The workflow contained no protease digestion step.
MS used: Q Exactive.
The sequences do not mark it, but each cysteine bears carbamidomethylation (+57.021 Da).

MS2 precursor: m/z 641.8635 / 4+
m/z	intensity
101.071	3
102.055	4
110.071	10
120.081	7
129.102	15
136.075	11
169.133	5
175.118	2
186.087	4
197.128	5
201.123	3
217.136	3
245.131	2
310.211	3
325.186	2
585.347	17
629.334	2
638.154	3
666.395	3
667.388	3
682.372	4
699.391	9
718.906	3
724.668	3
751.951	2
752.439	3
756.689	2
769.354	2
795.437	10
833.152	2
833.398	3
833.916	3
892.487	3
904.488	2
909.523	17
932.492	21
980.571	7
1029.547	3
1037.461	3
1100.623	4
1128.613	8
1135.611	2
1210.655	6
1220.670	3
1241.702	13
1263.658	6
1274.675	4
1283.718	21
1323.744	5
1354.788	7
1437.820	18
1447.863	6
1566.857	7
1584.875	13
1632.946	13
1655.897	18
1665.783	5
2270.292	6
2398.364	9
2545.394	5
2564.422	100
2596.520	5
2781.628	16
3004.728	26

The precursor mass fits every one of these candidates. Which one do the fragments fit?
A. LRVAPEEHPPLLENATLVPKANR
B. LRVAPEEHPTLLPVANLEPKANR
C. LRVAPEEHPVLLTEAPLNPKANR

Selected: C, LRVAPEEHPVLLTEAPLNPKANR.

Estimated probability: 0.99
Ion assignments:
imm E	102.055
imm H	110.071
internal PV-CO	169.133
y1	175.118
internal AN	186.087
internal PV	197.128
internal PVL	310.211
b6-NH3^2	325.186
y5	585.347
b6	666.395
y6-NH3	682.372
y6	699.391
y13^2	718.906
b7	795.437
y8-NH3	892.487
y8	909.523
b8	932.492
y9	980.571
b9	1029.547
a10	1100.623
b10	1128.613
y11	1210.655
b11	1241.702
y12	1323.744
b12	1354.788
b13-H2O	1437.820
b14-H2O	1566.857
b14	1584.875
y15	1632.946
b15	1655.897
p	2564.422